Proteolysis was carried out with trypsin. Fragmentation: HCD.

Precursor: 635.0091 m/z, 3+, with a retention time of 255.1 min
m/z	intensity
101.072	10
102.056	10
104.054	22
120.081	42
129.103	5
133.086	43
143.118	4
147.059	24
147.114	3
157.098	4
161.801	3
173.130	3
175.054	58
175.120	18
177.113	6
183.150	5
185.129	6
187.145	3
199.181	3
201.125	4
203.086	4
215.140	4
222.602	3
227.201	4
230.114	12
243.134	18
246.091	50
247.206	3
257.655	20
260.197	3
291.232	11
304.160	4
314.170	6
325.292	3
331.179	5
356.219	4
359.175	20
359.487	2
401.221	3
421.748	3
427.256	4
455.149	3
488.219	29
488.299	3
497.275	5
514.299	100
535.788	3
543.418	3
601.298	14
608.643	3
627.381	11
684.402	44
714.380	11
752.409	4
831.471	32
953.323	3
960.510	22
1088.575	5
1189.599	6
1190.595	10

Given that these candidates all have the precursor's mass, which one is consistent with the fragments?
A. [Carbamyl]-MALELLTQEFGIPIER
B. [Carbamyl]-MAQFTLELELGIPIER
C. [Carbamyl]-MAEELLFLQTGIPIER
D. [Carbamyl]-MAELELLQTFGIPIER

A, i.e. [Carbamyl]-MALELLTQEFGIPIER. b and y ions with a match: 16 for A, 8 for B, 8 for C and 10 for D.

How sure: almost certain
Assignments: 101.072 imm Q, 102.056 imm E, 104.054 imm M, 120.081 imm F, 147.059 a1, 175.054 b1, 175.120 y1, 185.129 int AL, 187.145 int LT-CO, 215.140 int LT, 230.114 int TQ, 243.134 int LE, 246.091 b2, 257.655 y4²⁺, 304.160 y2, 314.170 int ALE, 331.179 a3, 356.219 int LEL, 359.175 b3, 427.256 int ALEL, 488.219 b4, 497.275 y4-NH3, 514.299 y4, 535.788 y9-H2O²⁺, 601.298 b5, 627.381 y5, 684.402 y6, 714.380 b6, 831.471 y7, 960.510 y8, 1088.575 y9, 1189.599 y10